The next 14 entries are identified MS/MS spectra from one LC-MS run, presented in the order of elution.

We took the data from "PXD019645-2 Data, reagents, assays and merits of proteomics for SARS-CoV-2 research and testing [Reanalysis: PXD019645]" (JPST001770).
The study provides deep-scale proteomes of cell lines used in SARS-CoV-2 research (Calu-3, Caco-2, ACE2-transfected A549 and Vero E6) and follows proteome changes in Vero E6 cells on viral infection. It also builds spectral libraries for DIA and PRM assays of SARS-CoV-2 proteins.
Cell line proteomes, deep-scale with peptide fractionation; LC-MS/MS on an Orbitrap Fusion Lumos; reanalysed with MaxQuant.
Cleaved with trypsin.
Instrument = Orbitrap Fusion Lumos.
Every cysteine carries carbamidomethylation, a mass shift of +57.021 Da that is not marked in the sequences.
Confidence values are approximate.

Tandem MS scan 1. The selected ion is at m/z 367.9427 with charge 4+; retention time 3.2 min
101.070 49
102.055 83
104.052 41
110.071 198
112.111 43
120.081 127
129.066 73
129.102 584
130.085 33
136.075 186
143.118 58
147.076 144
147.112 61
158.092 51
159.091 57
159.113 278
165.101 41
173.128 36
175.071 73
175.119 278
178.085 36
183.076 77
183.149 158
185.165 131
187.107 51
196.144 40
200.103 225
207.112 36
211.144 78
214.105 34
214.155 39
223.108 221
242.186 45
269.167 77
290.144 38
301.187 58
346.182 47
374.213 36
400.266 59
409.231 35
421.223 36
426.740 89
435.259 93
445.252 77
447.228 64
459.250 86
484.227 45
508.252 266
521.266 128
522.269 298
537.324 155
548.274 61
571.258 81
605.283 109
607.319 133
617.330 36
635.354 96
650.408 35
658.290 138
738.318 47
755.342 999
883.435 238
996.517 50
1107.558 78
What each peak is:
175.119 → y1 +R
290.144 → y2 +D
214.105 → y3++ +H
484.227 → y4 +G
571.258 → y5 +S
658.290 → y6 +S
755.342 → y7 +P
883.435 → y8 +K
996.517 → y9 +I
346.182 → y13++++
175.071 → b2 +SS
158.092 → y1-NH3
738.318 → y7-NH3
1107.558 → y10-NH3
147.076 → a2
101.070 → immonium Q
110.071 → immonium H
Ranked matches:
* SSVAQIKPSSGHDR 99%
PTMs: none; Mass error: -0.9 ppm; Order taken from the database: V3-Q5

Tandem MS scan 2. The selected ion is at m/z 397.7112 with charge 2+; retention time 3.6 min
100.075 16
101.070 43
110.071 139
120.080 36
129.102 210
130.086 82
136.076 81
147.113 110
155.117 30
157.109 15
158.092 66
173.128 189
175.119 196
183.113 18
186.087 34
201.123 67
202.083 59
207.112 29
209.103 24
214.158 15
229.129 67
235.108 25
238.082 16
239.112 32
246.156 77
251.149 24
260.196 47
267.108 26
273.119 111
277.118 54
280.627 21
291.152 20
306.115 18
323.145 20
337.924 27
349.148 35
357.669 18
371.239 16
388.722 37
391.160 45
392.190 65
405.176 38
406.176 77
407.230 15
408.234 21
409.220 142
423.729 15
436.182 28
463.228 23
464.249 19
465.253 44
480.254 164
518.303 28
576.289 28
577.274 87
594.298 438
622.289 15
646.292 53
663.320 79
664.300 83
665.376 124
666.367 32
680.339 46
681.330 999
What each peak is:
175.119 → y1 +R
246.156 → y2 +A
409.220 → y3 +Y
480.254 → y4 +A
594.298 → y5 +N
681.330 → y6 +S
201.123 → b2 +IS
157.109 → y1-H2O
158.092 → y1-NH3
229.129 → y2-NH3
392.190 → y3-NH3
463.228 → y4-NH3
577.274 → y5-NH3
663.320 → y6-H2O
664.300 → y6-NH3
183.113 → b2-H2O
173.128 → a2
186.087 → NA internal
202.083 → SN internal
207.112 → AY-CO internal
235.108 → AY internal
273.119 → SNA internal
349.148 → NAY internal
436.182 → SNAY internal
136.076 → immonium Y
Ranked matches:
* ISNAYAR 85%
* LSNAYAR 10%
The sequence fits with Ile and with Leu.
PTMs: none; Mass error: -0.5 ppm; Order taken from the database: none

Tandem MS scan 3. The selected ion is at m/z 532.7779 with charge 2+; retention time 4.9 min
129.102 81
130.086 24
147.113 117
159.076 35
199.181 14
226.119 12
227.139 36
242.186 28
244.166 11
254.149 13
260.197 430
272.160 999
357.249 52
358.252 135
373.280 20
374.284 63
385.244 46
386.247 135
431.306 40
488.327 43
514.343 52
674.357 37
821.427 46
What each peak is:
674.357 → y6
821.427 → y7 +F
226.119 → b2-H2O
Ranked matches:
* DKFSQNIGR 90%
PTMs: none; Mass error: +0.2 ppm; Order taken from the database: D1-K2, S4-R9

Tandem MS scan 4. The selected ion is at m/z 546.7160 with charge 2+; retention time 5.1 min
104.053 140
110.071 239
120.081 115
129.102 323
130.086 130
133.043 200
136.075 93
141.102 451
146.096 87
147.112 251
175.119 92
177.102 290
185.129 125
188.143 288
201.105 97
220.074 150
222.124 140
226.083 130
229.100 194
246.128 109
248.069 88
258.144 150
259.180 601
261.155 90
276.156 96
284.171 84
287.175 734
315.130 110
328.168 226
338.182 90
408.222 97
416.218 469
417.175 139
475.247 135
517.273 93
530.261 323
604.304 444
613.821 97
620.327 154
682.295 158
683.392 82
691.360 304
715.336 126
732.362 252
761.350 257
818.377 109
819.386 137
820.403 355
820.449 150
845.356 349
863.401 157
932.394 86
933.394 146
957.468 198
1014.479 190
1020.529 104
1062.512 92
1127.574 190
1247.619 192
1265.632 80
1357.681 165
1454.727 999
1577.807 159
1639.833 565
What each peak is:
147.112 → y1 +K
261.155 → y2 +N
408.222 → y3 +F
682.295 → y5 +CN
845.356 → y6 +Y
932.394 → y7 +S
248.069 → b2 +CS
129.102 → y1-H2O
130.086 → y1-NH3
133.043 → a1
220.074 → a2
120.081 → immonium F
136.075 → immonium Y
Ranked matches:
* CSYCNFNK 90%
PTMs: only the fixed ones; Mass error: +0.9 ppm; Order taken from the database: C4-N5

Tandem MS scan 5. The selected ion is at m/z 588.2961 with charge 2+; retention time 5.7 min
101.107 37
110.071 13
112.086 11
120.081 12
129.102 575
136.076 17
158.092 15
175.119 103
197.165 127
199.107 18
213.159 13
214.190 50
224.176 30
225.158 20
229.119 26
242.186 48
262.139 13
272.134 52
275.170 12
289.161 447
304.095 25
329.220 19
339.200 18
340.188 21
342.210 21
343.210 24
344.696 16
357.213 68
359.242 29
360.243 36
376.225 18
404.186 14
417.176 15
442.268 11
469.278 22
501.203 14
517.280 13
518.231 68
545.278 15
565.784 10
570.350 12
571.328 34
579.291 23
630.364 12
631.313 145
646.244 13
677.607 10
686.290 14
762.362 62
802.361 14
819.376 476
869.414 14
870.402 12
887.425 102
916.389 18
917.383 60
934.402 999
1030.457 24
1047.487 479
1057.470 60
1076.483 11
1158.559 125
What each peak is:
175.119 → y1 +R
289.161 → y2 +N
404.186 → y3 +D
518.231 → y4 +N
631.313 → y5 +L
762.362 → y6 +M
819.376 → y7 +G
934.402 → y8 +D
1047.487 → y9 +I
242.186 → b2 +KI
357.213 → b3 +D
545.278 → b5 +GM
887.425 → b8 +LND
158.092 → y1-NH3
272.134 → y2-NH3
501.203 → y4-NH3
916.389 → y8-H2O
917.383 → y8-NH3
1030.457 → y9-NH3
224.176 → b2-H2O
225.158 → b2-NH3
339.200 → b3-H2O
340.188 → b3-NH3
869.414 → b8-H2O
870.402 → b8-NH3
101.107 → a1
214.190 → a2
329.220 → a3
517.280 → a5
579.291 → prec-H2O++
229.119 → ID internal
304.095 → DGM internal
417.176 → IDGM internal
112.086 → immonium R-NH3
Ranked matches:
* KIDGMLNDNR 99%
PTMs: none; Mass error: +1.0 ppm; Order taken from the database: none

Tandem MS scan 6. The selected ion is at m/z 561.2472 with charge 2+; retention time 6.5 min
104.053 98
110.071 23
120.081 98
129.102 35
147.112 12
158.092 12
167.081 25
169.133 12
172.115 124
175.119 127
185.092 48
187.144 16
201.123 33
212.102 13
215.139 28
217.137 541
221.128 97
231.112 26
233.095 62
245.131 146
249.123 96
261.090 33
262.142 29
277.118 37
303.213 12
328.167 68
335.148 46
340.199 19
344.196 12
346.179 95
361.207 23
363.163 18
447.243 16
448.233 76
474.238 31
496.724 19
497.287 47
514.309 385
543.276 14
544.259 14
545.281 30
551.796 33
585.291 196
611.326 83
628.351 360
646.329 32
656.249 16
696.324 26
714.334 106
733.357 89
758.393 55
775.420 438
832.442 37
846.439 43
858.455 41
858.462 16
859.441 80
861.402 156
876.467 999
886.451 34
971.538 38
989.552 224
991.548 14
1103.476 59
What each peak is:
175.119 → y1 +R
335.148 → y2 +C
448.233 → y3 +I
585.291 → y4 +H
714.334 → y5 +E
861.402 → y6 +F
496.724 → y7++ +M
261.090 → b2 +EM
158.092 → y1-NH3
696.324 → y5-H2O
656.249 → b5-H2O
233.095 → a2
104.053 → immonium M
110.071 → immonium H
120.081 → immonium F
Ranked matches:
* EMFEHICR 99%
PTMs: only the fixed ones; Mass error: +0.4 ppm; Order taken from the database: none

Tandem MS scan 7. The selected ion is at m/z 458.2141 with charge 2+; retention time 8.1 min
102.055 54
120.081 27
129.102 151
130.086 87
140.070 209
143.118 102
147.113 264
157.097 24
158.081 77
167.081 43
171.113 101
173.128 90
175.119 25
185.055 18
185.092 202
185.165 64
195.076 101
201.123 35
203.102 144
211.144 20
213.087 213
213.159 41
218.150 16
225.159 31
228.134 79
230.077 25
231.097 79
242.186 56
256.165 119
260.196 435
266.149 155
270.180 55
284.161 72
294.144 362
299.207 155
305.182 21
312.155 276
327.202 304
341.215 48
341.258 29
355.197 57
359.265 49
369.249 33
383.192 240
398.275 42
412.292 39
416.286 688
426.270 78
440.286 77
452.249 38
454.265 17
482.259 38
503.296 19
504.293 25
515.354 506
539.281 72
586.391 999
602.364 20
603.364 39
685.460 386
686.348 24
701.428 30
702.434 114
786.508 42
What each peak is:
147.113 → y1 +K
218.150 → y2 +A
305.182 → y3 +S
452.249 → y4 +F
539.281 → y5 +S
686.348 → y6 +F
230.077 → b2 +DN
129.102 → y1-H2O
130.086 → y1-NH3
201.123 → y2-NH3
120.081 → immonium F
Ranked matches:
* DNFSFSAK 90%
PTMs: none; Mass error: +0.3 ppm; Order taken from the database: D1-N2

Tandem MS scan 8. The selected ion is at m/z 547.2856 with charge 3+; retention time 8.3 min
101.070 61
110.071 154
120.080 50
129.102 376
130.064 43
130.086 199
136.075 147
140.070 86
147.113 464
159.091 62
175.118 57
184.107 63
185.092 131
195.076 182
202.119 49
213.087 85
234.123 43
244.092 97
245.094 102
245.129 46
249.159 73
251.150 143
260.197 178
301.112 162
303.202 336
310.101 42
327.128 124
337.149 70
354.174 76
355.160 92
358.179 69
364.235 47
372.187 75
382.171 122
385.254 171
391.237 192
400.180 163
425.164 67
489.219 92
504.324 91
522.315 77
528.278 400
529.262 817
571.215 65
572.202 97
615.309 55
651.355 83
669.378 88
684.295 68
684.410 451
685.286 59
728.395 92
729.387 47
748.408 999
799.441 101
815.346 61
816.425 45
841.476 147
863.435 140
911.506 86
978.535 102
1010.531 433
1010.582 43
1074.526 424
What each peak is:
175.118 → y1 +R
385.254 → y3 +PL
522.315 → y4 +H
669.378 → y5 +F
911.506 → y7 +EI
1010.582 → y8 +V
244.092 → b2 +NE
110.071 → immonium H
120.080 → immonium F
Ranked matches:
* NEEEKVEIFHPLR 90%
PTMs: none; Mass error: -1.0 ppm; Order taken from the database: N1-E2, E3-K5, E7-I8, P11-L12
Probable second peptide in the scan: QTDPM(+15.99)IMLK/2 at m/z 546.78, with y1 147.113, y2 260.197, y3 391.237, y5 651.355, y6 748.408, y7 863.435

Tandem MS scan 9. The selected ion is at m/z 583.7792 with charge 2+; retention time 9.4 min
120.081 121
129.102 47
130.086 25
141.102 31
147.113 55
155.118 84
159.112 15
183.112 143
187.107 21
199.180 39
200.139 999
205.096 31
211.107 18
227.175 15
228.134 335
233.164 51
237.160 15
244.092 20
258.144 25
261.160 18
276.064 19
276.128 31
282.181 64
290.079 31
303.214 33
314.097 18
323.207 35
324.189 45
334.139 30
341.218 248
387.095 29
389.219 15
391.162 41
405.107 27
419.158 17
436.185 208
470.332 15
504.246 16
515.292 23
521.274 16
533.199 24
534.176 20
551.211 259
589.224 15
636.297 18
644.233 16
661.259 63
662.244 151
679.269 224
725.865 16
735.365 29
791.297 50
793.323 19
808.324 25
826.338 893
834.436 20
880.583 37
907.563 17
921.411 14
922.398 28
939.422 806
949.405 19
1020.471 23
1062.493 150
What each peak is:
147.113 → y1 +K
436.185 → y3 +CE
551.211 → y4 +D
679.269 → y5 +Q
826.338 → y6 +F
939.422 → y7 +L
228.134 → b2 +NL
341.218 → b3 +L
129.102 → y1-H2O
130.086 → y1-NH3
258.144 → y2-H2O
419.158 → y3-NH3
533.199 → y4-H2O
661.259 → y5-H2O
662.244 → y5-NH3
808.324 → y6-H2O
921.411 → y7-H2O
922.398 → y7-NH3
211.107 → b2-NH3
323.207 → b3-H2O
324.189 → b3-NH3
200.139 → a2
199.180 → LL-CO internal
227.175 → LL internal
233.164 → LF-CO internal
244.092 → QD internal
261.160 → LF internal
276.064 → DC internal
290.079 → CE internal
387.095 → DCE-H2O internal
389.219 → LFQ internal
391.162 → FQD internal
405.107 → DCE internal
504.246 → LFQD internal
120.081 → immonium F
Ranked matches:
* NLLFQDCEK 99%
PTMs: only the fixed ones; Mass error: +0.1 ppm; Order taken from the database: N1-L2, C7-E8

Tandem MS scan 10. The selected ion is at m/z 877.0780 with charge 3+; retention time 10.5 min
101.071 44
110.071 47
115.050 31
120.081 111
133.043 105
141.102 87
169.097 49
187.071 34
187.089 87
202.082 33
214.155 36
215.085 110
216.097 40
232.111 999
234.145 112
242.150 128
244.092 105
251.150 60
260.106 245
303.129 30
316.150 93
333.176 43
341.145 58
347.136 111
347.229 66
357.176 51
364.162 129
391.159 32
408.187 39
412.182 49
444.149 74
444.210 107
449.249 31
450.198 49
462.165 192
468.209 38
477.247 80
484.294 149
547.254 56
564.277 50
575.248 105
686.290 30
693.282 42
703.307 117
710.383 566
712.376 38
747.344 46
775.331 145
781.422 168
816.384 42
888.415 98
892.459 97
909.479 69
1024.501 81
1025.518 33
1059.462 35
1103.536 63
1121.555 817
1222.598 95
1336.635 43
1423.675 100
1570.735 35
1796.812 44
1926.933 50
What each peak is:
234.145 → y2 +SK
347.229 → y3 +I
484.294 → y4 +H
710.383 → y6 +PE
781.422 → y7 +A
909.479 → y8 +Q
1024.501 → y9 +D
1121.555 → y10 +P
1222.598 → y11 +T
1336.635 → y12 +N
1423.675 → y13 +S
1570.735 → y14 +F
1926.933 → y18
260.106 → b2 +CV
347.136 → b3 +S
462.165 → b4 +D
575.248 → b5 +L
703.307 → b6 +Q
816.384 → b7 +I
1059.462 → b10 +GGE
892.459 → y8-NH3
1103.536 → y10-H2O
1796.812 → y17-NH3
444.149 → b4-H2O
686.290 → b6-NH3
133.043 → a1
232.111 → a2
547.254 → a5
115.050 → GG internal
141.102 → AP-CO internal
169.097 → AP internal
187.071 → GE internal
202.082 → SN internal
214.155 → LQ-CO internal
216.097 → NT internal
242.150 → LQ internal
244.092 → DQ internal
251.150 → HI internal
303.129 → SNT internal
316.150 → SDL internal
341.145 → PDQ internal
357.176 → DLQ internal
364.162 → PEH internal
391.159 → GGEF internal
412.182 → PDQA internal
444.210 → SDLQ internal
450.198 → FSNT internal
477.247 → PEHI internal
564.277 → PEHIS internal
101.071 → immonium Q
110.071 → immonium H
120.081 → immonium F
Ranked matches:
* CVSDLQIGGEFSNTPDQAPEHISK 99%
PTMs: only the fixed ones; Mass error: -0.2 ppm; Order taken from the database: C1-V2, G8-E10, P19-E20, S23-K24

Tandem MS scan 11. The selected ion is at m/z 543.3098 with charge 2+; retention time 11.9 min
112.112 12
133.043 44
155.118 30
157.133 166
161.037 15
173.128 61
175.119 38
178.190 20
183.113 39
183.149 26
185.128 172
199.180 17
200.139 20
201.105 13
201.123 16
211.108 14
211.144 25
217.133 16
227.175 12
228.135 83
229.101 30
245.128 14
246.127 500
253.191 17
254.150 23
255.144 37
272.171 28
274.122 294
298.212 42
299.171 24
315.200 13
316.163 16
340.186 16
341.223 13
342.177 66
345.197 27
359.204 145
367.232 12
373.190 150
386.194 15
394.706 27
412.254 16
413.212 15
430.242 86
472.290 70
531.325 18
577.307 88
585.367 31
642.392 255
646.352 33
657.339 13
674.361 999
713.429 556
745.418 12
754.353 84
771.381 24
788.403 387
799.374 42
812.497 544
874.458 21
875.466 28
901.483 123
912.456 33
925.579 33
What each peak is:
175.119 → y1 +R
272.171 → y2 +P
359.204 → y3 +S
472.290 → y4 +L
585.367 → y5 +L
642.392 → y6 +G
713.429 → y7 +A
812.497 → y8 +V
925.579 → y9 +L
274.122 → b2 +CL
373.190 → b3 +V
255.144 → y2-NH3
342.177 → y3-NH3
133.043 → a1
246.127 → a2
345.197 → a3
173.128 → LS-CO internal
183.113 → LS-H2O internal
199.180 → LL-CO internal
201.123 → LS internal
227.175 → LL internal
228.135 → VAG internal
Ranked matches:
* CLVAGLLSPR 99%
PTMs: only the fixed ones; Mass error: -1.2 ppm; Order taken from the database: none
Probable second peptide in the scan: ALINPFAPSR/2 at m/z 543.31, with b2 185.128, b3 298.212, b4 412.254, y4 430.242, y5 577.307, y6 674.361, y7 788.403, y8 901.483

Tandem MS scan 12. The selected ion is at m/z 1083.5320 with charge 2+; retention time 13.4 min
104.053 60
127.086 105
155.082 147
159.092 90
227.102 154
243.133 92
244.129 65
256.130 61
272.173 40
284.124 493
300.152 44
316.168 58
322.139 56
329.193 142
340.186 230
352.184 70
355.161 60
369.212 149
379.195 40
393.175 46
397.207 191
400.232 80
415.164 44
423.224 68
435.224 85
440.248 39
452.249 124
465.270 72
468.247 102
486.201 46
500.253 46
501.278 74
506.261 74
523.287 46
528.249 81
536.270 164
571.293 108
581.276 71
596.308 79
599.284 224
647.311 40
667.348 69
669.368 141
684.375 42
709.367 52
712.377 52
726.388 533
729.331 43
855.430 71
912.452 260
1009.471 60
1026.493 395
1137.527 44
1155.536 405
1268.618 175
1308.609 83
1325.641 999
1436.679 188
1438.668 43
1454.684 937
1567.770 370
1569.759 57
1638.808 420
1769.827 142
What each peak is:
272.173 → y2 +PR
329.193 → y3 +G
400.232 → y4 +A
501.278 → y5 +T
669.368 → y7 +PA
726.388 → y8 +G
855.430 → y9 +E
912.452 → y10 +G
1026.493 → y11 +N
1155.536 → y12 +E
1268.618 → y13 +L
1325.641 → y14 +G
1454.684 → y15 +E
1567.770 → y16 +I
1638.808 → y17 +A
155.082 → b2 +GP
284.124 → b3 +E
397.207 → b4 +L
528.249 → b5 +M
599.284 → b6 +A
709.367 → y8-NH3
1009.471 → y11-NH3
1137.527 → y12-H2O
1308.609 → y14-NH3
1436.679 → y15-H2O
379.195 → b4-H2O
581.276 → b6-H2O
127.086 → a2
256.130 → a3
369.212 → a4
500.253 → a5
571.293 → a6
227.102 → PE internal
243.133 → EL internal
244.129 → ATA internal
300.152 → IEG internal
316.168 → LMA internal
340.186 → PEL internal
355.161 → EGPA internal
104.053 → immonium M
Ranked matches:
* GPELMAIEGLENGEGPATAGPR 99%
PTMs: none; Mass error: +3.3 ppm; Order taken from the database: G1-P2, P16-A17, P21-R22

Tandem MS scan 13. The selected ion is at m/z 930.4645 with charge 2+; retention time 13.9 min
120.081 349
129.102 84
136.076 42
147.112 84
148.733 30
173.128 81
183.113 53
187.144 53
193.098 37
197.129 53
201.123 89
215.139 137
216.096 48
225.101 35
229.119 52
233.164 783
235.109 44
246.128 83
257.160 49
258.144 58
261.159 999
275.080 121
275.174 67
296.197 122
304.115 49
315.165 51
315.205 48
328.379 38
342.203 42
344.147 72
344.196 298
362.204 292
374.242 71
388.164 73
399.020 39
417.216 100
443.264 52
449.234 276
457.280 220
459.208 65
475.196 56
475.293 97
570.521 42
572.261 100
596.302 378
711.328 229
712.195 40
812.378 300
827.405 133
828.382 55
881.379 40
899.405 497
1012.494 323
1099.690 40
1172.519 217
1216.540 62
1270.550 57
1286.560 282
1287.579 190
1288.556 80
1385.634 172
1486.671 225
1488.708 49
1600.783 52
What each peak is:
147.112 → y1 +K
275.174 → y2 +Q
362.204 → y3 +S
449.234 → y4 +S
596.302 → y5 +F
711.328 → y6 +D
812.378 → y7 +T
899.405 → y8 +S
1012.494 → y9 +L
1172.519 → y10 +C
1286.560 → y11 +N
1385.634 → y12 +V
1486.671 → y13 +T
261.159 → b2 +IF
374.242 → b3 +I
475.293 → b4 +T
129.102 → y1-H2O
257.160 → y2-H2O
258.144 → y2-NH3
344.196 → y3-H2O
457.280 → b4-H2O
233.164 → a2
173.128 → TV-CO internal
183.113 → TV-H2O internal
187.144 → IT-CO internal
197.129 → IT-H2O internal
201.123 → TV internal
215.139 → IT internal
216.096 → SQ internal
235.109 → FS internal
275.080 → NC internal
304.115 → STD internal
315.165 → TVN internal
388.164 → NCL internal
475.196 → TVNC internal
120.081 → immonium F
Ranked matches:
* IFITVNCLSTDFSSQK 99%
PTMs: only the fixed ones; Mass error: +0.5 ppm; Order taken from the database: I1-F2

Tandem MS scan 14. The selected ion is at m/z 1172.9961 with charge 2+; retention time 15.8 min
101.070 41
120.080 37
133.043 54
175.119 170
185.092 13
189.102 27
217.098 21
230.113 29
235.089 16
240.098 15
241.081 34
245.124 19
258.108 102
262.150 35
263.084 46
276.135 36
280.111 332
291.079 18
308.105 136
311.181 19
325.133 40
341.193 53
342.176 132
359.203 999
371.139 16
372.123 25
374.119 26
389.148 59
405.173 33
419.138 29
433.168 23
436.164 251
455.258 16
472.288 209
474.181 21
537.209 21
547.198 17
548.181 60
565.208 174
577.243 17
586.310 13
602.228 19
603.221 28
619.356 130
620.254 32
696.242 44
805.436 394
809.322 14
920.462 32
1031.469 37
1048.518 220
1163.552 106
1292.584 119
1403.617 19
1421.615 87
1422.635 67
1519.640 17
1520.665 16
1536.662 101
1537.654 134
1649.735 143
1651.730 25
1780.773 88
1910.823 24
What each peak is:
175.119 → y1 +R
262.150 → y2 +S
359.203 → y3 +P
472.288 → y4 +I
619.356 → y5 +F
805.436 → y6 +W
920.462 → y7 +D
1048.518 → y8 +Q
1163.552 → y9 +D
1292.584 → y10 +E
1421.615 → y11 +E
1536.662 → y12 +D
1649.735 → y13 +L
1780.773 → y14 +M
308.105 → b2 +CF
436.164 → b3 +Q
565.208 → b4 +E
696.242 → b5 +M
809.322 → b6 +L
245.124 → y2-NH3
341.193 → y3-H2O
342.176 → y3-NH3
455.258 → y4-NH3
1403.617 → y11-H2O
1519.640 → y12-NH3
419.138 → b3-NH3
547.198 → b4-H2O
548.181 → b4-NH3
133.043 → a1
280.111 → a2
537.209 → a4
185.092 → PS internal
230.113 → QE-CO internal
240.098 → QE-H2O internal
258.108 → QE internal
276.135 → FQ internal
371.139 → QEM-H2O internal
374.119 → DEE internal
389.148 → QEM internal
405.173 → FQE internal
577.243 → QDWF internal
101.070 → immonium Q
120.080 → immonium F
1537.654 → y12 M+1
Ranked matches:
* CFQEMLDEEDQDWFIPSR 99%
PTMs: only the fixed ones; Mass error: +0.0 ppm; Order taken from the database: C1-F2